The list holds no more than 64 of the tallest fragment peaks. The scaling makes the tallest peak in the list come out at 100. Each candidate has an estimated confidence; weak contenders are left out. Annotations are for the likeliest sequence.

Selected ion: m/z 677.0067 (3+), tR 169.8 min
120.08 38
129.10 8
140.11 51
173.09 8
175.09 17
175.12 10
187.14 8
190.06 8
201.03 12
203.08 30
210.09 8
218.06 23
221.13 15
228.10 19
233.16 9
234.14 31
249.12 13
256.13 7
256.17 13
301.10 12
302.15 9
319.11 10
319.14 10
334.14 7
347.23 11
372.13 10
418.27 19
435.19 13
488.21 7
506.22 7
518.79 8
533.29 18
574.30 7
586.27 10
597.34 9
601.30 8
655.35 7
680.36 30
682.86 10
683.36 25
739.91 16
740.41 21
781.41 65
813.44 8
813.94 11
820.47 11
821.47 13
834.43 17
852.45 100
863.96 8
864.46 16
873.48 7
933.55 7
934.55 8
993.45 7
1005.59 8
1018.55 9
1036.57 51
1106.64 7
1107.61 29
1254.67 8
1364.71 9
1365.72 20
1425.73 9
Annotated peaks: y2 +SK 234.14, y3 +I 347.23, y4 +A 418.27, y5 +D 533.29, y6 +F 680.36, y7 +T 781.41, y8 +A 852.45, y9 +K[Propionyl] 1036.57, y9(2+) 518.79, y10 +A 1107.61, y11 +F 1254.67, y13 +GN 1425.73, b2 +GC[Carbamidomethyl] 218.06, b3 +T 319.11, b10 993.45, y1-18 129.10, y8-18 834.43, y9-18 1018.55, b3-18 301.10, b4-18 372.13, b6-18 586.27, a2 190.06, int TA 173.09, int TF-28 221.13, int TF 249.12, int AK[Propionyl] 256.17, int GNF 319.14, int FDA 334.14, int ATFD 435.19, immonium F 120.08
Putative peptide: GC[Carbamidomethyl]TATLGNFAK[Propionyl]ATFDAISK [good]
Formula: C89H141N23O29S
Error: -0.2 ppm
Share of listed intensity explained: 59%
Bonds covered: 13 of 18
From protein: Small ribosomal subunit protein uS5 (RPS2, P15880)
Organism: Homo sapiens
Neutral mass: 2027.998 Da

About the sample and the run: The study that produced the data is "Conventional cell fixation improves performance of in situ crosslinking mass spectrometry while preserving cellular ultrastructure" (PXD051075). Organisms in this study: Escherichia coli and Homo sapiens. Sample details: strain: A549; material: cells; treatment: 4% formaldehyde fixation; dose: 1 mM labeling reagent; time: 30 min labeling; medium: Ham's F-12K with 10% FBS. Protein cleavage by trypsin. Recorded with HCD fragmentation (instrument: Orbitrap Eclipse).